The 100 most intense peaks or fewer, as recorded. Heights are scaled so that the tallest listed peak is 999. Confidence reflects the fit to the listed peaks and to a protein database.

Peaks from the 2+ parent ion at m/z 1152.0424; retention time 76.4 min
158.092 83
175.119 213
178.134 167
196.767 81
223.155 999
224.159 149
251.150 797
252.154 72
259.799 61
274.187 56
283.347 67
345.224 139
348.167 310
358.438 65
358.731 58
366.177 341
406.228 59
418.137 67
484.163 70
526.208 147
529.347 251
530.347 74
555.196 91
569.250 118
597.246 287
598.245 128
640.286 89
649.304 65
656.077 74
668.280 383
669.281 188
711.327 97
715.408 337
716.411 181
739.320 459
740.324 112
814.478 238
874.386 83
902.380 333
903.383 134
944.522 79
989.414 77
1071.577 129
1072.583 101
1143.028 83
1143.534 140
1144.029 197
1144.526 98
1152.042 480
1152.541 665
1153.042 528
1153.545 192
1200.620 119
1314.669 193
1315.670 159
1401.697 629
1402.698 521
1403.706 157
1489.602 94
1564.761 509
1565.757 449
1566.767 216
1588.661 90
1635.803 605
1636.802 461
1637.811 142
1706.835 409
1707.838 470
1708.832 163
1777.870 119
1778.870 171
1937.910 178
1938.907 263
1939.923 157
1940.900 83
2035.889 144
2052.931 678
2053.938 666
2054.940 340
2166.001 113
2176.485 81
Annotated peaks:
175.119,y1
274.187,y2
345.224,y3
529.347,y5
715.408,y7
814.478,y8
1071.577,y10
1200.620,y11
1314.669,y12
1401.697,y13
1564.761,y14
1635.803,y15
1706.835,y16
1777.870,y17
1937.910,y18
2052.931,y19
2166.001,y20
251.150,b2
366.177,b3
526.208,b4
597.246,b5
668.280,b6
739.320,b7
902.380,b8
989.414,b9
1489.602,b13
1588.661,b14
158.092,y1-NH3
2035.889,y19-NH3
348.167,b3-H2O
223.155,a2
569.250,a5
640.286,a6
711.327,a7
874.386,a8
1143.028,p-H2O++
1143.534,p-NH3++
1152.042,p++
418.137,internal DC(+57.02)AA
224.159,a2 isotope
252.154,b2 isotope
530.347,y5 isotope
598.245,b5 isotope
669.281,b6 isotope
716.411,y7 isotope
740.324,b7 isotope
903.383,b8 isotope
1072.583,y10 isotope
1144.029,p-NH3++ isotope
1144.526,p-NH3++ 2nd isotope
1152.541,p++ isotope
1153.042,p++ 2nd isotope
1153.545,p++ 3rd isotope
1315.670,y12 isotope
1402.698,y13 isotope
1403.706,y13 2nd isotope
1565.757,y14 isotope
1566.767,y14 2nd isotope
1636.802,y15 isotope
1637.811,y15 2nd isotope
1707.838,y16 isotope
1708.832,y16 2nd isotope
1778.870,y17 isotope
1938.907,y18 isotope
1939.923,y18 2nd isotope
2053.938,y19 isotope
2054.940,y19 2nd isotope
Putative peptide: HIDC(+57.02)AAAYSNEQEVGEALAVR, probability 99%
PTMs: carbamidomethylation on C4
Elemental formula: C96H151N29O35S
Share of listed intensity explained: 94%
Bonds covered: 17 of 20
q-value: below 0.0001
Species: Dicentrarchus labrax
Precursor neutral mass: 2302.070 Da

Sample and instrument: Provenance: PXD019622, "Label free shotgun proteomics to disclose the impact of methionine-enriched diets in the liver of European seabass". Origin (species): Dicentrarchus labrax. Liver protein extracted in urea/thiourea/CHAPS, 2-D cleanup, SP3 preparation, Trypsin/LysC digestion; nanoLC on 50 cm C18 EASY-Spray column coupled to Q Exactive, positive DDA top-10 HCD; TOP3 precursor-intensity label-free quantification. Conditions of this sample: material: liver; time: 85 days of feeding. Proteins were digested with trypsin. Data acquired on Q Exactive.